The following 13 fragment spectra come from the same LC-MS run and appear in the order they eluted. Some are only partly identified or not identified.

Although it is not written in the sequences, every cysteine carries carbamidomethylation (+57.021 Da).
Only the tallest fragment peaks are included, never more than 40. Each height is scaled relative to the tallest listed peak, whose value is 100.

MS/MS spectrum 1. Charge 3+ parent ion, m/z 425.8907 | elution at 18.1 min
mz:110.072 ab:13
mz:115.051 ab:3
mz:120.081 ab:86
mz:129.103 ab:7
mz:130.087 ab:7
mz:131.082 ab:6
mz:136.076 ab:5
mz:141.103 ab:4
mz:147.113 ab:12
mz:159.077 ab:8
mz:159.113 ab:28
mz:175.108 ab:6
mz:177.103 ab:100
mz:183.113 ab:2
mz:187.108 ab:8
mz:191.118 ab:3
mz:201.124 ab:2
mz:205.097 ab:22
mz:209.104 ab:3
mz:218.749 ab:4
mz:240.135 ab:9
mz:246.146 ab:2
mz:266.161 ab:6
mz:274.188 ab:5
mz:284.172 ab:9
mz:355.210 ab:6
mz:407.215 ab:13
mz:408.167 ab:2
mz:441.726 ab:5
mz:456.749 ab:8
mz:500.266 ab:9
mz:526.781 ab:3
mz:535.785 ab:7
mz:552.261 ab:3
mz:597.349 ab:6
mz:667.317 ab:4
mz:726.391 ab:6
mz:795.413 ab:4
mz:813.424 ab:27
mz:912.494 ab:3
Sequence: GFASVSEK[GG]AHK via the M+1 peak [firm]
Elemental formula: C55H87N17O18
Precursor neutral mass: 1274.650 Da (M+1 peak)
Fragment annotation:
147.11 y1+
284.17 y2+
355.21 y3+
597.35 y4+
726.39 y5+
813.42 y6+
407.22 y6++
912.49 y7+
456.75 y7++
500.27 y8++
535.79 y9++
205.10 b2+
129.10 y1-H2O+
130.09 y1-NH3+
266.16 y2-H2O+
795.41 y6-H2O+
526.78 y9-H2O++
177.10 a2+
131.08 internal-AS-CO
159.08 internal-AS
159.11 internal-SV-CO
187.11 internal-SV
209.10 internal-AH
110.07 imm(H)
120.08 imm(F)

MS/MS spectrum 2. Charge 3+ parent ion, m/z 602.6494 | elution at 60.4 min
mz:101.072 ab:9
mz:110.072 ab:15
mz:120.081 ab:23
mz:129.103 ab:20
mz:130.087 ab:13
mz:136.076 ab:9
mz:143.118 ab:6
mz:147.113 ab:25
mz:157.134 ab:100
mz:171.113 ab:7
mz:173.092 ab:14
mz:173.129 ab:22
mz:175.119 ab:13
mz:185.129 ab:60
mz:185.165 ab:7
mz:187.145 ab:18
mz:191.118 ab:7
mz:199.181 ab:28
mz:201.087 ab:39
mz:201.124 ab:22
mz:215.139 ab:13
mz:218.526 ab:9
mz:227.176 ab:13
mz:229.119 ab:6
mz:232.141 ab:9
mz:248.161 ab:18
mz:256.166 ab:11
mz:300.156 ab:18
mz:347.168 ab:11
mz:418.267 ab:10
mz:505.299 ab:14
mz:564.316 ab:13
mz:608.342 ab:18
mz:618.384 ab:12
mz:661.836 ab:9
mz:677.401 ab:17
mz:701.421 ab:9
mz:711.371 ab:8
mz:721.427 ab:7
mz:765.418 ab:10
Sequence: ALAEVADEK[GG]M[Oxidation]LSGLTK [firm]
Elemental formula: C76H132N20O28S
Precursor neutral mass: 1804.926 Da
Specificity: one end was not made by the enzyme
Fragment annotation:
147.11 y1+
248.16 y2+
418.27 y4+
505.30 y5+
618.38 y6+
765.42 y7+
661.84 y11++
711.37 y12++
185.13 b2+
256.17 b3+
129.10 y1-H2O+
130.09 y1-NH3+
201.12 y4-NH3++
701.42 y7-CH4SO+
157.13 a2+
143.12 internal-VA-CO
171.11 internal-VA
173.09 internal-AE-CO
187.15 internal-LT-CO
201.09 internal-AE
215.14 internal-LT
229.12 internal-EV
300.16 internal-AEV

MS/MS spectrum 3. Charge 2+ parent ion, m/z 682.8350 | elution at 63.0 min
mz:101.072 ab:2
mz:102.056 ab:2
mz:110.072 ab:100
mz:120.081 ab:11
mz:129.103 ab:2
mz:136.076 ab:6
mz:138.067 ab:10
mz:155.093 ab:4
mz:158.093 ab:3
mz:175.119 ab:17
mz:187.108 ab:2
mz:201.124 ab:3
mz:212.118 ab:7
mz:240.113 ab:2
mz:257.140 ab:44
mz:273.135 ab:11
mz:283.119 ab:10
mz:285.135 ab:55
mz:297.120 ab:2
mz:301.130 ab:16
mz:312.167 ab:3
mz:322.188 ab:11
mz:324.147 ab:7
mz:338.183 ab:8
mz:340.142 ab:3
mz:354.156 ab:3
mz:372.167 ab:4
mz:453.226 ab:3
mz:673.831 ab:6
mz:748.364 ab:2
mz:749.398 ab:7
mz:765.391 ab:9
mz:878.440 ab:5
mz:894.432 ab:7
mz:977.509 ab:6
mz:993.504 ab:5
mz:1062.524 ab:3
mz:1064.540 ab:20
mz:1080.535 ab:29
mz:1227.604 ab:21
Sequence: no reliable match
Precursor neutral mass: 1363.655 Da

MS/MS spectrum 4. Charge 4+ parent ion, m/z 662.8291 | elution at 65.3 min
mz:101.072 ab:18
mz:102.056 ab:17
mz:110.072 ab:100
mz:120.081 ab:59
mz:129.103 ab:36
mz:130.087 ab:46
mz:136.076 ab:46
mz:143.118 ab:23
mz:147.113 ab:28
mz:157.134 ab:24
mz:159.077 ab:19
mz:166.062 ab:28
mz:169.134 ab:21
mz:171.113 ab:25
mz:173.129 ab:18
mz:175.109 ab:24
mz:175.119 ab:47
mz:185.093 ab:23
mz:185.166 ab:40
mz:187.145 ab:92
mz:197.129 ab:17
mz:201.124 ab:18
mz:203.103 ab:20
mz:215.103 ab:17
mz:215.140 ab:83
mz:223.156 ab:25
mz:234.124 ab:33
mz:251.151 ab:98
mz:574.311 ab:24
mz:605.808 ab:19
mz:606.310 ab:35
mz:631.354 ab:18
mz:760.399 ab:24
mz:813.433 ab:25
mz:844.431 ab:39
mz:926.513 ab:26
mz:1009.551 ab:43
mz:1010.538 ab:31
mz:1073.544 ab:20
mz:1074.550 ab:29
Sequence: TTTGLDSAVDPVQM[Oxidation]K[GG]N[Deamidated]VTFEHVK [tentative]; else TTTGLDSAVDPVQ[Deamidated]M[Oxidation]K[GG]NVTFEHVK [speculative]
Precursor neutral mass: 2647.287 Da
Fragment annotation, assuming the first:
147.11 y1+
760.40 y6+
844.43 y13++
203.10 b2+
129.10 y1-H2O+
130.09 y1-NH3+
185.09 b2-H2O+
175.11 a2+
101.07 imm(Q)
102.06 imm(E)
110.07 imm(H)
120.08 imm(F)

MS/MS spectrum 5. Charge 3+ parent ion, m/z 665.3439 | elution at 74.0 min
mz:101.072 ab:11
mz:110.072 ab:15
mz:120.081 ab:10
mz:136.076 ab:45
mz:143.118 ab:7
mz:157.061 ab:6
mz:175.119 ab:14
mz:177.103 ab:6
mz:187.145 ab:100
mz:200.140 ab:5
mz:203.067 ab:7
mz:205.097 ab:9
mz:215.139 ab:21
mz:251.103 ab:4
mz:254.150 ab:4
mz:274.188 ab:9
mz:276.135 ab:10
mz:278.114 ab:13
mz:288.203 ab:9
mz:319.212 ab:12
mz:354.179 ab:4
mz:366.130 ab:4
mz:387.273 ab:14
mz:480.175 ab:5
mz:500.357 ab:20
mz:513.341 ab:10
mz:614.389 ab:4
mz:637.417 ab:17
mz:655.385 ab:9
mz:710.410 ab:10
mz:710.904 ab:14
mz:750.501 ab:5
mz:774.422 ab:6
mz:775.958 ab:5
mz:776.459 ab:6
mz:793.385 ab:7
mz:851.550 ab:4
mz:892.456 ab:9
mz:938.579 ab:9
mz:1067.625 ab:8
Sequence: SKSTAAAGLCSWCINIVR [fair]
Precursor neutral mass: 1993.010 Da
Fragment annotation:
175.12 y1+
274.19 y2+
387.27 y3+

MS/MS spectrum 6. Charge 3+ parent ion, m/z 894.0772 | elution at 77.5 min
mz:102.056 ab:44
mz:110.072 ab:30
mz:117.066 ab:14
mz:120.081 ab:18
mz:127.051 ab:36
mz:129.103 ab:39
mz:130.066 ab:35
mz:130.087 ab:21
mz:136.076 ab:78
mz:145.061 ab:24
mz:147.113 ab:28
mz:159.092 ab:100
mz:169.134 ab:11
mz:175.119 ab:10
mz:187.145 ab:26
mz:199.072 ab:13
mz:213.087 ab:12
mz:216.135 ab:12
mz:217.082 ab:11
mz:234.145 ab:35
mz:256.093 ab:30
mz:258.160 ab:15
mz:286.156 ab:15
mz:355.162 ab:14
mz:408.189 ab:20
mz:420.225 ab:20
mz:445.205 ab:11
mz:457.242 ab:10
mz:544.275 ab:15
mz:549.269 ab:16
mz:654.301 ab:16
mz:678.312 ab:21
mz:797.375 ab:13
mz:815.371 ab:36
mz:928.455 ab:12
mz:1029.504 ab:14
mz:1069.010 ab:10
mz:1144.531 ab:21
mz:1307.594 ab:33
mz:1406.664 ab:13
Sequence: GSEN[Deamidated]GVSK[GG]DVWVYDTLHEEWSK [good]
Elemental formula: C118H170N30O42
Precursor neutral mass: 2679.210 Da
Fragment annotation:
147.11 y1+
234.15 y2+
420.23 y3+
549.27 y4+
678.31 y5+
815.37 y6+
408.19 y6++
928.46 y7+
1029.50 y8+
1144.53 y9+
1307.59 y10+
654.30 y10++
1406.66 y11+
145.06 b2+
129.10 y1-H2O+
130.09 y1-NH3+
216.14 y2-H2O+
127.05 b2-H2O+
256.09 b3-H2O+
117.07 a2+
199.07 internal-SE-H2O
217.08 internal-SE
258.16 internal-VW-CO
286.16 internal-VW
445.21 internal-SK[GG]D
457.24 internal-K[GG]DV
544.28 internal-VSK[GG]D
102.06 imm(E)
110.07 imm(H)
136.08 imm(Y)
159.09 imm(W)

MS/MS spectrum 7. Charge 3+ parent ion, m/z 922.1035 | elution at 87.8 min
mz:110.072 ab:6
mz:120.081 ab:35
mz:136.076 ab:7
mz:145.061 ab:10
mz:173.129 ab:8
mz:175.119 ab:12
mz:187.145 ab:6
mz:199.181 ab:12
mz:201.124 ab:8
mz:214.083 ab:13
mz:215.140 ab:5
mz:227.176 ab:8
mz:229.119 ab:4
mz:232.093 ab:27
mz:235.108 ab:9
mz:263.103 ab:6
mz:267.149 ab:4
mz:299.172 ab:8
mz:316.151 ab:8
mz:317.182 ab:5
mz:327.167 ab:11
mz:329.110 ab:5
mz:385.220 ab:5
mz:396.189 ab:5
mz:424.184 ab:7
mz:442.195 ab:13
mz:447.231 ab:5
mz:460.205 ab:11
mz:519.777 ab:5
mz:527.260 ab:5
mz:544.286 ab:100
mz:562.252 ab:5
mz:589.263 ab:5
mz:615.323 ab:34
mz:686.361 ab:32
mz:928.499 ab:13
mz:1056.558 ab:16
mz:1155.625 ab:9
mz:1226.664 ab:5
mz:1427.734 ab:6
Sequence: SGSLDFFSDSFFNSAVQK[GG]AAPGSQR [firm]
Elemental formula: C121H178N34O41
Precursor neutral mass: 2763.289 Da
Specificity: one end was not made by the enzyme
Fragment annotation:
175.12 y1+
447.23 y4+
544.29 y5+
615.32 y6+
686.36 y7+
928.50 y8+
1056.56 y9+
1155.63 y10+
1226.66 y11+
1427.73 y13+
145.06 b2+
232.09 b3+
460.21 b5+
527.26 y5-NH3+
519.78 y9-H2O++
214.08 b3-H2O+
327.17 b4-H2O+
442.20 b5-H2O+
589.26 b6-H2O+
173.13 internal-SL-CO
201.12 internal-SL
229.12 internal-LD
235.11 internal-FS
263.10 internal-DF
299.17 internal-AVQ
316.15 internal-SLD
385.22 internal-K[GG]AA
120.08 imm(F)

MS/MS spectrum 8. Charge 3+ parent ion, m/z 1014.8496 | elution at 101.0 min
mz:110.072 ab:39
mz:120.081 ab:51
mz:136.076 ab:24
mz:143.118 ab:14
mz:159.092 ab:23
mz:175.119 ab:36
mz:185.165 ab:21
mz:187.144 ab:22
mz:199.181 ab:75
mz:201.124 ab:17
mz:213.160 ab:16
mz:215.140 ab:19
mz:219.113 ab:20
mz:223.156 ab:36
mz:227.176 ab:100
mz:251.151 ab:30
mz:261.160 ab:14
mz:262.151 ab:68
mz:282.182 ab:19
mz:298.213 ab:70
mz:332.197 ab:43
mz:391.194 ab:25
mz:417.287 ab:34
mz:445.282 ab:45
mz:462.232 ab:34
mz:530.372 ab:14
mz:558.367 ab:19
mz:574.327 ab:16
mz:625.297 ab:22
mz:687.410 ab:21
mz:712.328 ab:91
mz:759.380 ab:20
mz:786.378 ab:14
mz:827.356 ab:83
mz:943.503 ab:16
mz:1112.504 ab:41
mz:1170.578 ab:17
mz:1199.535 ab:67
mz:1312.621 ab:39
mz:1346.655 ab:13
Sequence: LLAFLEGK[GG]EGEDTLVLSVWDSYAESR via the M+1 peak [good]
Elemental formula: C136H209N33O46
Precursor neutral mass: 3041.527 Da (M+1 peak)
Fragment annotation:
175.12 y1+
262.15 y2+
391.19 y3+
462.23 y4+
625.30 y5+
712.33 y6+
827.36 y7+
1112.50 y9+
1199.54 y10+
1312.62 y11+
227.18 b2+
298.21 b3+
445.28 b4+
558.37 b5+
687.41 b6+
759.38 b13++
199.18 a2+
417.29 a4+
530.37 a5+
185.17 internal-LV-CO
187.14 internal-TL-CO
201.12 internal-LS
213.16 internal-LV
215.14 internal-TL
219.11 internal-AF
261.16 internal-FL
332.20 internal-LAF
120.08 imm(F)
136.08 imm(Y)
159.09 imm(W)

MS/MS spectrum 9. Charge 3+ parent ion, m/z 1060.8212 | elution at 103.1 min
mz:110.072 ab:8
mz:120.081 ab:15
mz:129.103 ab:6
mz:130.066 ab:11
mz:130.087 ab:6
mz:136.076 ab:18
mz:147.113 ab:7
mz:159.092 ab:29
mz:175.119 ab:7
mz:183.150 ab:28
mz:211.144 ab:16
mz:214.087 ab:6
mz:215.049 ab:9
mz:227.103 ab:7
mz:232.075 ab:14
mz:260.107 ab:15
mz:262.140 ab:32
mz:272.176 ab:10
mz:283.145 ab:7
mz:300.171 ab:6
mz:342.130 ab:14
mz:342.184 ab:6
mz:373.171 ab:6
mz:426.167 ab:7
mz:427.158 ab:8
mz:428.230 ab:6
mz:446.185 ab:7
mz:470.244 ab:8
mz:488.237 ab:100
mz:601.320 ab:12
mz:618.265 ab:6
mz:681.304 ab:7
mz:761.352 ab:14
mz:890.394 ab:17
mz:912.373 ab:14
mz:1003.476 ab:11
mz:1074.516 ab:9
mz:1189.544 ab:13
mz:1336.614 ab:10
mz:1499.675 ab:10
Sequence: ACSGK[GG]FM[Oxidation]PIMQWLYFDALECLPEDK via the M+1 peak [good]
Elemental formula: C142H211N33O42S4
Precursor neutral mass: 3179.442 Da (M+1 peak)
Fragment annotation:
147.11 y1+
262.14 y2+
488.24 y4+
601.32 y5+
761.35 y6+
890.39 y7+
1003.48 y8+
1074.52 y9+
1189.54 y10+
1336.61 y11+
1499.68 y12+
232.08 b2+
618.27 b5+
912.37 b7+
129.10 y1-H2O+
130.09 y1-NH3+
373.17 y3-H2O+
183.15 internal-PI-CO
211.14 internal-PI
227.10 internal-PE
260.11 internal-MQ
272.18 internal-WL-CO
300.17 internal-WL
342.13 internal-PED
342.18 internal-PIM
426.17 internal-YFD
428.23 internal-QWL
446.19 internal-MQW
470.24 internal-PIMQ
120.08 imm(F)
136.08 imm(Y)
159.09 imm(W)

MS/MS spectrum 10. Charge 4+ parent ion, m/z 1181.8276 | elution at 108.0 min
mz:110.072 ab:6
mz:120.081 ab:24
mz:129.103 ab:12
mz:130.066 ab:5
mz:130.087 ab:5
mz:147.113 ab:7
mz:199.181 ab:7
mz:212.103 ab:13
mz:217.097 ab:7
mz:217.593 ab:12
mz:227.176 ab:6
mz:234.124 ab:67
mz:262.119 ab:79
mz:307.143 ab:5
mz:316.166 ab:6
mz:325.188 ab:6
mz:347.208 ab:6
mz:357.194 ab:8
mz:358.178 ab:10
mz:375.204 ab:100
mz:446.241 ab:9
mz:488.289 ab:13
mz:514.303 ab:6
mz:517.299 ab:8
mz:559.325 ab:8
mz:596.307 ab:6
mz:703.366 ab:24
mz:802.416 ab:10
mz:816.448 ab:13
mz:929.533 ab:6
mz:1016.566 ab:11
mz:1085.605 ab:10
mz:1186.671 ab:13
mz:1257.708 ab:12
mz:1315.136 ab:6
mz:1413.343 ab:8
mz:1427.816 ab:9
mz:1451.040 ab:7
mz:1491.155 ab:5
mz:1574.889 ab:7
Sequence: NFILACQDEETGGFADRPGDM[Oxidation]VDPFHTLFGIAGLSLLGEEQIK [good]
Elemental formula: C209H319N53O68S2
Precursor neutral mass: 4723.281 Da
Fragment annotation:
147.11 y1+
517.30 y4+
703.37 y6+
816.45 y7+
929.53 y8+
1016.57 y9+
1186.67 y11+
1257.71 y12+
1427.82 y14+
1574.89 y15+
1085.61 y20++
262.12 b2+
375.20 b3+
488.29 b4+
559.33 b5+
129.10 y1-H2O+
130.09 y1-NH3+
357.19 b3-H2O+
358.18 b3-NH3+
234.12 a2+
347.21 a3+
199.18 internal-IL-CO
227.18 internal-IL
110.07 imm(H)
120.08 imm(F)

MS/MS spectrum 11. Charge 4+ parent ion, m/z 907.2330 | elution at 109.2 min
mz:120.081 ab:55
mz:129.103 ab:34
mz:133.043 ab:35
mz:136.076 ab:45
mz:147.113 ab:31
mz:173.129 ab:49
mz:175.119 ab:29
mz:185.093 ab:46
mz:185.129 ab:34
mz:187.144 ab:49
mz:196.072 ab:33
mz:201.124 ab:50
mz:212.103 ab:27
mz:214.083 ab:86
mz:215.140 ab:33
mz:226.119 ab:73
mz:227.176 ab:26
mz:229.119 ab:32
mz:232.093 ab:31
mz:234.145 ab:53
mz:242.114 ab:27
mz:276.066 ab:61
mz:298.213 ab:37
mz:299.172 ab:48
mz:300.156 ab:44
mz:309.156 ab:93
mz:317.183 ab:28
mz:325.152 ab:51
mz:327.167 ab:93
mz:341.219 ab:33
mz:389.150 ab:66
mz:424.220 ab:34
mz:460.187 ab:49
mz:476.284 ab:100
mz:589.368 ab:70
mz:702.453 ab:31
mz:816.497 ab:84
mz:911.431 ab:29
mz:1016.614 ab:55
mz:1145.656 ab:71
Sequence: GSSLCDIAILVVDIM[Oxidation]HGLEPQTIESINLLK[GG]SK via the M+2 peak [good]
Elemental formula: C157H267N41O52S2
Precursor neutral mass: 3624.903 Da (M+2 peak)
Fragment annotation:
147.11 y1+
234.15 y2+
476.28 y3+
589.37 y4+
702.45 y5+
816.50 y6+
1016.61 y8+
1145.66 y9+
232.09 b3+
129.10 y1-H2O+
214.08 b3-H2O+
327.17 b4-H2O+
298.21 internal-IAI
300.16 internal-DIA
341.22 internal-INL
389.15 internal-LCD
460.19 internal-CDIA
133.04 imm(C(cam))

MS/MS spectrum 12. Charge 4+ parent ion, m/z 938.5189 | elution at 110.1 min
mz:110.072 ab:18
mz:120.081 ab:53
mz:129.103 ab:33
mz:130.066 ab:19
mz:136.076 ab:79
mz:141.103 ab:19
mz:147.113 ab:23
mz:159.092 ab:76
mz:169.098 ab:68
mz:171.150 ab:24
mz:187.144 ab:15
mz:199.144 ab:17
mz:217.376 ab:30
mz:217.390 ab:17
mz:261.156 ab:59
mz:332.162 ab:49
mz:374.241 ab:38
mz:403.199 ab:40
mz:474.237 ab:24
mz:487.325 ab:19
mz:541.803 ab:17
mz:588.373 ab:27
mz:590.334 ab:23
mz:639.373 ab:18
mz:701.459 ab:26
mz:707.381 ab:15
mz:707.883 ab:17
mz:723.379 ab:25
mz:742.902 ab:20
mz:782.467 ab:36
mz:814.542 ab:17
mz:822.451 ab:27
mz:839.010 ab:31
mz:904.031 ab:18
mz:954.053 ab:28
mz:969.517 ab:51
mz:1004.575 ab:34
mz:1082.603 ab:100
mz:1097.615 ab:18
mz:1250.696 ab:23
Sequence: VVSATHQVFLPAYAAWTTELGNLQSHLILTLLNK via the M+2 peak [firm]
Elemental formula: C174H274N44O48
Precursor neutral mass: 3750.046 Da (M+2 peak)
Fragment annotation:
147.11 y1+
261.16 y2+
374.24 y3+
487.33 y4+
588.37 y5+
701.46 y6+
814.54 y7+
782.47 y14++
839.01 y15++
954.05 y17++
1004.58 y18++
1097.62 y19++
199.14 b2+
723.38 b7+
822.45 b8+
969.52 b9+
1082.60 b10+
541.80 b10++
590.33 b11++
1250.70 b12+
707.38 b13++
742.90 b14++
129.10 y1-H2O+
171.15 a2+
141.10 internal-PA-CO
169.10 internal-PA
332.16 internal-PAY
403.20 internal-PAYA
474.24 internal-PAYAA
110.07 imm(H)
120.08 imm(F)
136.08 imm(Y)
159.09 imm(W)
707.88 b13++ 13C

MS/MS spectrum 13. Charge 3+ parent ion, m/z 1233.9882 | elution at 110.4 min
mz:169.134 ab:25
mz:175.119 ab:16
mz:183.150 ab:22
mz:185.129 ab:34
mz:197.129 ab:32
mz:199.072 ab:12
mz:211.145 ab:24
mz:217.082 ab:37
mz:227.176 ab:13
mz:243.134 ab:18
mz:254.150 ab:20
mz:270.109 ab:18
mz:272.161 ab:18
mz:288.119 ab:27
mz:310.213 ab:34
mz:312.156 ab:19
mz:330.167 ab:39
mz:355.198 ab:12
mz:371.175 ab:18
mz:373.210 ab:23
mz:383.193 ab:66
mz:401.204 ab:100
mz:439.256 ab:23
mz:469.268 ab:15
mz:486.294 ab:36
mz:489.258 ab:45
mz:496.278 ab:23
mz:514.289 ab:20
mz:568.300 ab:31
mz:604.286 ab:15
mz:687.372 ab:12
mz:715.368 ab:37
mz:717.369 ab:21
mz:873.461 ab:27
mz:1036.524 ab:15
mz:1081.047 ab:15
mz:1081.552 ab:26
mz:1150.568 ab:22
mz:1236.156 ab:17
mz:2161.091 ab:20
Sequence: LASEIPVLEEFPLVPICVADK[GG]INYGVLDWQR via the M+2 peak [good]
Elemental formula: C170H265N41O49S
Precursor neutral mass: 3698.943 Da (M+2 peak)
Fragment annotation:
175.12 y1+
489.26 y3+
604.29 y4+
717.37 y5+
873.46 y7+
1036.52 y8+
1150.57 y9+
2161.09 y17+
1081.05 y17++
185.13 b2+
272.16 b3+
401.20 b4+
514.29 b5+
254.15 b3-H2O+
383.19 b4-H2O+
496.28 b5-H2O+
373.21 a4+
486.29 a5+
169.13 internal-PV-CO
183.15 internal-IP-CO
197.13 internal-PV
199.07 internal-SE-H2O
211.15 internal-IP
217.08 internal-SE
243.13 internal-EI
270.11 internal-ASE-H2O
288.12 internal-ASE
310.21 internal-IPV
312.16 internal-SEI-H2O
330.17 internal-SEI
371.18 internal-PIC
439.26 internal-EIPV
568.30 internal-PVLEE
715.37 internal-PVLEEF
1081.55 y17++ 13C

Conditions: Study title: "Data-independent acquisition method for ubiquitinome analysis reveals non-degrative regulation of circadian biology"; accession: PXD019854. This sample is of Homo sapiens origin. Sample details: strain: U2OS; material: cells; treatment: MG132 (proteasome inhibitor); dose: 10 µM; time: 4 h; medium: DMEM with 10% fetal bovine serum; extract: diGly (K-ε-GG) antibody enrichment; fraction: pool P2. Cleaved with trypsin. For these measurements the instrument was Q Exactive and fragmentation was done by HCD.